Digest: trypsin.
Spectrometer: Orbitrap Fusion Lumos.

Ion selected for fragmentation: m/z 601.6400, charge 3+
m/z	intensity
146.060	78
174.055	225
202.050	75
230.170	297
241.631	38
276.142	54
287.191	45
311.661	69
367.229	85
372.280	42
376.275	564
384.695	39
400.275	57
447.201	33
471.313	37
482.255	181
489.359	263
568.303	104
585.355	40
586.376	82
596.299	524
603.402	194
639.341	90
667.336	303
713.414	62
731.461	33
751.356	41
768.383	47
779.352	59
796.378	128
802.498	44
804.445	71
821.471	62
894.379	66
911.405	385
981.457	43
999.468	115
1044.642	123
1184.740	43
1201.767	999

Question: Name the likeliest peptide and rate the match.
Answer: (tmt)-HDNAEDAW(diox)NLK(tmt) (confidence 0.90)

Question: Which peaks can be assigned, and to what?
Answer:
- 376.275: y1
- 489.359: y2
- 603.402: y3
- 821.471: y4
- 367.229: b1
- 482.255: b2
- 241.631: b2^2+
- 596.299: b3
- 667.336: b4
- 796.378: b5
- 911.405: b6
- 586.376: y3-NH3
- 804.445: y4-NH3
- 779.352: b5-NH3
- 894.379: b6-NH3
- 447.201: b6-H2O^2+
- 568.303: a3
- 639.341: a4
- 768.383: a5
- 230.170: whole tag

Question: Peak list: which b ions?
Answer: b1, b2, b3, b4, b5 and b6.